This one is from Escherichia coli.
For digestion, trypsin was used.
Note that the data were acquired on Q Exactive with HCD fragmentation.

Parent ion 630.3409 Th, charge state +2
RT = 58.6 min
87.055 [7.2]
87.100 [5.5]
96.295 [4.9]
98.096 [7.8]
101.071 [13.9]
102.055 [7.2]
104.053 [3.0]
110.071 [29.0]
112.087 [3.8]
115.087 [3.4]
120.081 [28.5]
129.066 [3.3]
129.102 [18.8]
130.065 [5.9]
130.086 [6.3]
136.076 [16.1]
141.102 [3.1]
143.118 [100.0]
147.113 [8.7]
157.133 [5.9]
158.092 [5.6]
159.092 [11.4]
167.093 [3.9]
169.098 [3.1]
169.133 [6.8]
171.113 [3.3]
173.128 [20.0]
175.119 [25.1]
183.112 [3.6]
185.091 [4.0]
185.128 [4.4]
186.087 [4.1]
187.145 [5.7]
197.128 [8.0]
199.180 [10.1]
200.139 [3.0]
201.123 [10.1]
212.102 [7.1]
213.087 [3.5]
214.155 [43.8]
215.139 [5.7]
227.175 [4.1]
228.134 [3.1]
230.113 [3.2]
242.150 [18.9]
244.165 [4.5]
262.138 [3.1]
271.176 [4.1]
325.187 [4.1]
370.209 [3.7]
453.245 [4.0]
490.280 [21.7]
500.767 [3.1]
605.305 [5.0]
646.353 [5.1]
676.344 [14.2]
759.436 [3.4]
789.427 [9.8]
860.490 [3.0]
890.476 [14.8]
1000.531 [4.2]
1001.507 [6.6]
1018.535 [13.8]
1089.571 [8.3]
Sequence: [Carbamidomethyl]-LAQTIADMALR
ID confidence: more likely than not, 80%
Runners-up: n/a
Neutral mass: 1258.667 Da
Ion assignments: Q immonium = 101.071, M immonium = 104.053, R-NH3 immonium = 112.087, a1 = 143.118, int(IA-CO) = 157.133, y1-NH3 = 158.092, b1 = 171.113, y1 = 175.119, int(IA) = 185.128, int(TI-CO) = 187.145, int(TI-H2O) = 197.128, int(QT-H2O) = 212.102, a2 = 214.155, int(TI) = 215.139, int(QT) = 230.113, b2 = 242.150, y2-NH3 = 271.176, b3 = 370.209, b4-H2O = 453.245, y4 = 490.280, y9-H2O++ = 500.767, y5 = 605.305, y6 = 676.344, y7 = 789.427, y8 = 890.476, y9-H2O = 1000.531, y9-NH3 = 1001.507, y9 = 1018.535, y10 = 1089.571